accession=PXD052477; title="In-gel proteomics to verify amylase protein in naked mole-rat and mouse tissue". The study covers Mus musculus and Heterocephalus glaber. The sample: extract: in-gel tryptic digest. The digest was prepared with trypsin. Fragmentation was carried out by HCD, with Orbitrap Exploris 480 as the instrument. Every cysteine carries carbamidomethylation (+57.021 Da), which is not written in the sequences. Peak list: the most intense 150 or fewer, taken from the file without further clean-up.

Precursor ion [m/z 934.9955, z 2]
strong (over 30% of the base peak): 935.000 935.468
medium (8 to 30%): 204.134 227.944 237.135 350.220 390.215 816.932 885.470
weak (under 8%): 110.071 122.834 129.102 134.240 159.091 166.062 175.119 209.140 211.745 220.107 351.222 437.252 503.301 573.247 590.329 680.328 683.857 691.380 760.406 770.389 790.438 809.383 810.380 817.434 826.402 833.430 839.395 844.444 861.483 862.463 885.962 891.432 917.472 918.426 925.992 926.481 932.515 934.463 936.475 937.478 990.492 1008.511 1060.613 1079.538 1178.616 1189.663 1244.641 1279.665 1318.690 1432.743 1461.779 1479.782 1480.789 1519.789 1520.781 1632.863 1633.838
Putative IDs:
1. VHLSNEEKAAVTSLWGK, probability 99%
Modifications: none
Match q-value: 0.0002
Explained peaks:
- prec^2+, 935.000
- b2, 237.135
- y3, 390.215
- b3, 350.220
- y2, 204.134
- y15^2+, 816.932
- y16^2+, 885.470
- y14, 1519.789
- y6, 691.380
- y15, 1632.863
- y15^2+ 13C, 817.434
- y1-H2O, 129.102
- y10, 1060.613
- y9, 932.515
- b7, 809.383
- b11, 1178.616
- y7, 790.438
- y14 13C, 1520.781
- b10, 1079.538
- imm. W, 159.091
- y5, 590.329
- b14, 1479.782
- imm. H, 110.071
- y11, 1189.663
- prec-H2O^2+, 925.992
- y8, 861.483
- b8, 937.478
- b12, 1279.665
- b13^2+, 683.857
- b6, 680.328
- y13, 1432.743
- prec-NH3^2+, 926.481
- b3 13C, 351.222
- b15^2+, 833.430
- a2, 209.140
- y4, 503.301
- b14-H2O, 1461.779
- b14 13C, 1480.789
- y12, 1318.690
- b9-H2O, 990.492
- b9, 1008.511
- b4, 437.252
- b7 13C, 810.380
- y14^2+, 760.406
- y8-NH3, 844.444